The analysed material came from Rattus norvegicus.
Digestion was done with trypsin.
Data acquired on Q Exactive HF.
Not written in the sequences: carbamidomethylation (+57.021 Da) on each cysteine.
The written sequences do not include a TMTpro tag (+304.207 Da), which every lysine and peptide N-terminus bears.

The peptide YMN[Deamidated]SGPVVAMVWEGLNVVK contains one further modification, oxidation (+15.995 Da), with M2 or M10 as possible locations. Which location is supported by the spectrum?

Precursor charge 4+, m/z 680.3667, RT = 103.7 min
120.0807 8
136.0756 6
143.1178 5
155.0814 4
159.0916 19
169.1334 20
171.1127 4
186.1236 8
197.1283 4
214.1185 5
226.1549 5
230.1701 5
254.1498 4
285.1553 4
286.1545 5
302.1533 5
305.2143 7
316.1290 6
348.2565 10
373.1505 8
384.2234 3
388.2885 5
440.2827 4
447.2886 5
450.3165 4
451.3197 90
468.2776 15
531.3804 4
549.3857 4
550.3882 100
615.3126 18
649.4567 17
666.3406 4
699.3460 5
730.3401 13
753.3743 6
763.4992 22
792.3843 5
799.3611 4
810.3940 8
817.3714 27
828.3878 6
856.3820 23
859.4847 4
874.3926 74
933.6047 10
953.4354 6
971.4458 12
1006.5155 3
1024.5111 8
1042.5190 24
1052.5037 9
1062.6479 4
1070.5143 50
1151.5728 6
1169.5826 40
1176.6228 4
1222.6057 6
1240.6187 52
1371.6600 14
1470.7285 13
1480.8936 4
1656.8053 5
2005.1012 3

b5 at 874.3926, b7 at 1070.5143 and b9 at 1240.6187 can be explained by M2 but not by M10. The modification is assigned to M2: YM[Oxidation]N[Deamidated]SGPVVAMVWEGLNVVK.

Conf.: 99%
Fragment matches:
451.3197: y1 +K
550.3882: y2 +V
649.4567: y3 +V
763.4992: y4 +N
933.6047: y6 +GL
1062.6479: y7 +E
468.2776: b1 +Y
615.3126: b2 +M[Oxidation]
730.3401: b3 +N[Deamidated]
817.3714: b4 +S
874.3926: b5 +G
971.4458: b6 +P
1070.5143: b7 +V
1169.5826: b8 +V
1240.6187: b9 +A
1371.6600: b10 +M
1470.7285: b11 +V
1656.8053: b12 +W
666.3406: b3-64
753.3743: b4-64
799.3611: b4-18
810.3940: b5-64
856.3820: b5-18
953.4354: b6-18
1006.5155: b7-64
1052.5037: b7-18
1151.5728: b8-18
1176.6228: b9-64
1222.6057: b9-18
440.2827: a1
1042.5190: a7
143.1178: internal-VA-28
155.0814: internal-GP
169.1334: internal-PV-28
171.1127: internal-VA
186.1236: internal-NV-28
197.1283: internal-PV
214.1185: internal-NV
254.1498: internal-GPV
285.1553: internal-GLN
286.1545: internal-VW
302.1533: internal-VAM
316.1290: internal-WE
373.1505: internal-WEG
384.2234: internal-GLNV
136.0756: Y immonium
159.0916: W immonium
305.2143: intact tag